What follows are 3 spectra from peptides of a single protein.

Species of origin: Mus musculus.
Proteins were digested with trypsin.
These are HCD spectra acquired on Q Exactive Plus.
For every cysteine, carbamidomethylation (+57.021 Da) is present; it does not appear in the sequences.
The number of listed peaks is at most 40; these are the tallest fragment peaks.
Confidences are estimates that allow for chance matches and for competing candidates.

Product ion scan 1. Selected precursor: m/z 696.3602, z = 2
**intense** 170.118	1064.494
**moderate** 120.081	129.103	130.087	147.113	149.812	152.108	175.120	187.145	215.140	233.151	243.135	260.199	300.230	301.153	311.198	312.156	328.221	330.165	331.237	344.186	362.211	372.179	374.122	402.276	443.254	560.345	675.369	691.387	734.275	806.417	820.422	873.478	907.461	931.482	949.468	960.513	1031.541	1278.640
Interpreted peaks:
  129.103 y1-H2O
  130.087 y1-NH3
  147.113 y1
  260.199 y2
  300.230 a2
  301.153 int SAAA
  311.198 b2-NH3
  328.221 b2
  331.237 y3
  374.122 int DEE
  402.276 y4
  443.254 b3
  560.345 y6
  691.387 y7
  820.422 y8
  949.468 y9
  1064.494 y10
  1278.640 y11
Possible sequences:
1. LK[+86.0368]DEEMSAAAIK [90%]

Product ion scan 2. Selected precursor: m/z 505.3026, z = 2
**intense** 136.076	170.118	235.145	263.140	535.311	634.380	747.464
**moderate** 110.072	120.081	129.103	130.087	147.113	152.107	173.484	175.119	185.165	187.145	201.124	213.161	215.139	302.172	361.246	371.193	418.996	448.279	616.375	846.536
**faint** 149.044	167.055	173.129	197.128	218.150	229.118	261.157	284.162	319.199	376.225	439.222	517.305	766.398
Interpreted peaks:
  129.103 y1-H2O
  130.087 y1-NH3
  136.076 imm Y
  147.113 y1
  185.165 int VI-CO
  213.161 int VI
  235.145 a2
  263.140 b2
  284.162 int SK[+86.0368]-H2O
  302.172 int SK[+86.0368]
  361.246 y2
  376.225 b3
  448.279 y3
  517.305 y4-H2O
  535.311 y4
  616.375 y5-H2O
  634.380 y5
  747.464 y6
  846.536 y7
Possible sequences:
1. YVIVSSK[+86.0368]K [90%]

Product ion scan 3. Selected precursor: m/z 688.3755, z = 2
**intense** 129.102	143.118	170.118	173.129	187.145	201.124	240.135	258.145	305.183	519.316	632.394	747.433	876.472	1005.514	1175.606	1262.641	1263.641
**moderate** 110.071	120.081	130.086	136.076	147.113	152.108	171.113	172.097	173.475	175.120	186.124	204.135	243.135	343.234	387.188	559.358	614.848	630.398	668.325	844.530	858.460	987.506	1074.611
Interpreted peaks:
  129.102 y1-H2O
  130.086 y1-NH3
  143.118 int GL-CO
  147.113 y1
  171.113 int GL
  173.129 a2
  186.124 y2-H2O
  201.124 b2
  204.135 y2
  240.135 b3-H2O
  243.135 int LE
  258.145 b3
  305.183 y3
  387.188 int SGLE
  519.316 y4
  632.394 y5
  747.433 y6
  858.460 y7-H2O
  876.472 y7
  987.506 y8-H2O
  1005.514 y8
  1175.606 y10
  1262.641 y11
  1263.641 y11+i
Possible sequences:
1. ISGLEEDLK[+86.0368]TGK [90%]

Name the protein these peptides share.
Rho-associated protein kinase 2 (Rock2, P70336).

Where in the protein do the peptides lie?
ISGLEEDLKTGK (648-659), LKDEEMSAAAIK (1006-1017), YVIVSSKK (1174-1181).

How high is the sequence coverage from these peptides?
Coverage 2% (32/1388 residues).